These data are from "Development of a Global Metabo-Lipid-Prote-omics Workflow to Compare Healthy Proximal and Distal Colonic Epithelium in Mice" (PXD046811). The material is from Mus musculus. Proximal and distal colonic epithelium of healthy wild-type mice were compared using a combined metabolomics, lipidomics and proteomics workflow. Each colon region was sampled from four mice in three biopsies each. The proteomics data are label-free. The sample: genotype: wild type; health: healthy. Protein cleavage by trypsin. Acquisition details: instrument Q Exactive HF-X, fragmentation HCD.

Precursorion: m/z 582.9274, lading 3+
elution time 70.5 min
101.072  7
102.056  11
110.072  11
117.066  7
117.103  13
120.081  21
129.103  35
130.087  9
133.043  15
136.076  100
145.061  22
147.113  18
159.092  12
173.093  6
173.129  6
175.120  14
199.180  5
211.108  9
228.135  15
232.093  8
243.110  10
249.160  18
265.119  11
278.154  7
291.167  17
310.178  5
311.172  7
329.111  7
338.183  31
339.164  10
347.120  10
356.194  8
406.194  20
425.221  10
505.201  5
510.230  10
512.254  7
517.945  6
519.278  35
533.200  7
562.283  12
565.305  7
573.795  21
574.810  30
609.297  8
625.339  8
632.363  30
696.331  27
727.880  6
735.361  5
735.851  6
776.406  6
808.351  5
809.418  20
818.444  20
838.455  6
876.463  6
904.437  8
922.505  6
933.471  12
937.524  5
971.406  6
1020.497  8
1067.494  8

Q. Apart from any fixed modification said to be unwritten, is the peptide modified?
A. Yes. On the peptide: carbamidomethylation on C5.

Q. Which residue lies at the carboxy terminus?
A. The residue is lysine (K).

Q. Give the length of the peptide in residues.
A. Residues: 13.

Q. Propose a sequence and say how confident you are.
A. VQEYC[+57.0215]YDNIHFMK, probability 99%

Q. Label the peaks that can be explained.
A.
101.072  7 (immonium Q)
102.056  11 (immonium E)
110.072  11 (immonium H)
117.066  7 (n/a)
117.103  13 (n/a)
120.081  21 (immonium F)
129.103  35 (y1-H2O)
130.087  9 (y1-NH3)
133.043  15 (immonium C(cam))
136.076  100 (immonium Y)
145.061  22 (n/a)
147.113  18 (y1)
159.092  12 (n/a)
173.093  6 (n/a)
173.129  6 (n/a)
175.120  14 (n/a)
199.180  5 (n/a)
211.108  9 (b2-NH3)
228.135  15 (b2)
232.093  8 (n/a)
243.110  10 (n/a)
249.160  18 (n/a)
265.119  11 (n/a)
278.154  7 (y2)
291.167  17 (n/a)
310.178  5 (n/a)
311.172  7 (n/a)
329.111  7 (n/a)
338.183  31 (y5^2)
339.164  10 (b3-H2O)
347.120  10 (n/a)
356.194  8 (n/a)
406.194  20 (n/a)
425.221  10 (y3)
505.201  5 (n/a)
510.230  10 (n/a)
512.254  7 (n/a)
517.945  6 (n/a)
519.278  35 (n/a)
533.200  7 (n/a)
562.283  12 (y4)
565.305  7 (n/a)
573.795  21 (n/a)
574.810  30 (n/a)
609.297  8 (n/a)
625.339  8 (n/a)
632.363  30 (n/a)
696.331  27 (n/a)
727.880  6 (n/a)
735.361  5 (n/a)
735.851  6 (n/a)
776.406  6 (n/a)
808.351  5 (n/a)
809.418  20 (n/a)
818.444  20 (n/a)
838.455  6 (n/a)
876.463  6 (n/a)
904.437  8 (y7)
922.505  6 (n/a)
933.471  12 (n/a)
937.524  5 (n/a)
971.406  6 (n/a)
1020.497  8 (n/a)
1067.494  8 (y8)